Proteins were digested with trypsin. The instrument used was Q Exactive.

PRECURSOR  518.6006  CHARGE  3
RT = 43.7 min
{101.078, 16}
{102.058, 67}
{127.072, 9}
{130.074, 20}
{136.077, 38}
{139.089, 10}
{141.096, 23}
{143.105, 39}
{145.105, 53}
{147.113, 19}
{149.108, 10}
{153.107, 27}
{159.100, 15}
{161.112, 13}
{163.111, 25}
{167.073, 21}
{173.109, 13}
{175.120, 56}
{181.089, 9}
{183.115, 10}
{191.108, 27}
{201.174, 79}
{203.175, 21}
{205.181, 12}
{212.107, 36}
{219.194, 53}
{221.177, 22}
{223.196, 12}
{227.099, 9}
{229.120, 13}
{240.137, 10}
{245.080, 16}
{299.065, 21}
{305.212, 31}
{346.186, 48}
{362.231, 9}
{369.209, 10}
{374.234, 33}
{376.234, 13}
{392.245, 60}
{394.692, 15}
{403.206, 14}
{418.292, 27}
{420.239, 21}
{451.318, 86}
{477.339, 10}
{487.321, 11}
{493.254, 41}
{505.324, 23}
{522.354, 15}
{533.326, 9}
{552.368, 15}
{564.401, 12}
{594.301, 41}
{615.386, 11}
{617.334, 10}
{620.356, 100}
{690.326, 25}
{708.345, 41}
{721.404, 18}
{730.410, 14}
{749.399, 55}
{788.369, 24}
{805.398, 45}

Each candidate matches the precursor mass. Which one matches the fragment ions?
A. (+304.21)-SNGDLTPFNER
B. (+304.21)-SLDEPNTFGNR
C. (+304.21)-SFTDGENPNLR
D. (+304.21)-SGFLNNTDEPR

Candidate B, (+304.21)-SLDEPNTFGNR. Matched b and y ions stand at 2 for A, 11 for B, 2 for C and 2 for D.

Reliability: 99%
Identified fragments: 175.120 y1, 305.212 whole tag, 346.186 y3, 392.245 b1, 394.692 y7-NH3++, 403.206 y7++, 477.339 a2, 487.321 b2-H2O, 493.254 y4, 505.324 b2, 594.301 y5, 620.356 b3, 690.326 y6-H2O, 708.345 y6, 721.404 a4, 749.399 b4, 788.369 y7-NH3, 805.398 y7